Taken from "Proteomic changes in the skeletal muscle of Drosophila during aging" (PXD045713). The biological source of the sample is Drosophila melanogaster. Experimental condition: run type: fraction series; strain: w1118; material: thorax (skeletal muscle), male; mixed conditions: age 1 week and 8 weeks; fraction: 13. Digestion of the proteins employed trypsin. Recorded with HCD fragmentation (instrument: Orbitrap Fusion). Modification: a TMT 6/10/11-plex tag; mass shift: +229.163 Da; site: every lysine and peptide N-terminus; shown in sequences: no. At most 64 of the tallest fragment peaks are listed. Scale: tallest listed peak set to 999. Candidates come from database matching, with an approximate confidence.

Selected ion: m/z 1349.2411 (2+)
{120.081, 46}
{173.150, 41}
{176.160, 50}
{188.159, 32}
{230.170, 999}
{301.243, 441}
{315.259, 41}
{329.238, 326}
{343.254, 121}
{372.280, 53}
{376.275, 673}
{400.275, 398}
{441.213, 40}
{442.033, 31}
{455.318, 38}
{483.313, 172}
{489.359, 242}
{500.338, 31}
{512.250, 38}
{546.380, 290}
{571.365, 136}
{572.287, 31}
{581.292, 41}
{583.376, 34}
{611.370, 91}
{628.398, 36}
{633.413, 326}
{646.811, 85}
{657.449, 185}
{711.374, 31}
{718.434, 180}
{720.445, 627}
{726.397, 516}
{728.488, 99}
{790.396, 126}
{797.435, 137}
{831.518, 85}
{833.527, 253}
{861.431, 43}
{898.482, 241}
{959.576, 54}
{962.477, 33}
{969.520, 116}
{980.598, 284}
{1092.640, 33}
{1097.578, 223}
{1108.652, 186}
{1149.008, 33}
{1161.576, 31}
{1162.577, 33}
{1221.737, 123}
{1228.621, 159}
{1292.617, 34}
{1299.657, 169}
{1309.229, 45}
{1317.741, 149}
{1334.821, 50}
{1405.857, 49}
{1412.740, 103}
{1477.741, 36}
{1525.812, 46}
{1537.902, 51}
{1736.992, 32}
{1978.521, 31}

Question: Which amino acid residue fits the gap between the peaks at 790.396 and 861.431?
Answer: The gap amounts to 71.035; the matching residue is alanine (A) at residue mass 71.037.

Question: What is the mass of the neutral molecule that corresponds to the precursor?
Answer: From (m/z − 1.00728) × 2 we get 2696.468 Da.

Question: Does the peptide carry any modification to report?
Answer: Affirmative: oxidation on M3.

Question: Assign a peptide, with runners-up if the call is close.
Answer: VAM(+15.99)QDATAQMALLQFISSGLK
Probability correct: 0.99
Also possible: none close

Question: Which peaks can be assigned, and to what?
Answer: 120.081 is F immonium | 230.170 is tag ion | 301.243 is a1 | 329.238 is b1 | 372.280 is a2 | 376.275 is y1 | 400.275 is b2 | 483.313 is b3-CH4SO | 489.359 is y2 | 546.380 is y3 | 611.370 is b4-CH4SO | 633.413 is y4 | 720.445 is y5 | 726.397 is b5-CH4SO | 790.396 is b5 | 797.435 is b6-CH4SO | 833.527 is y6 | 861.431 is b6 | 898.482 is b7-CH4SO | 962.477 is b7 | 969.520 is b8-CH4SO | 980.598 is y7 | 1097.578 is b9-CH4SO | 1108.652 is y8 | 1161.576 is b9 | 1162.577 is b9 13C | 1221.737 is y9 | 1228.621 is b10-CH4SO | 1292.617 is b10 | 1299.657 is b11-CH4SO | 1334.821 is y10 | 1405.857 is y11 | 1412.740 is b12-CH4SO

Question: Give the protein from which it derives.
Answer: Aconitate hydratase, mitochondrial (mAcon1, Q9VIE8), residues 103 to 123.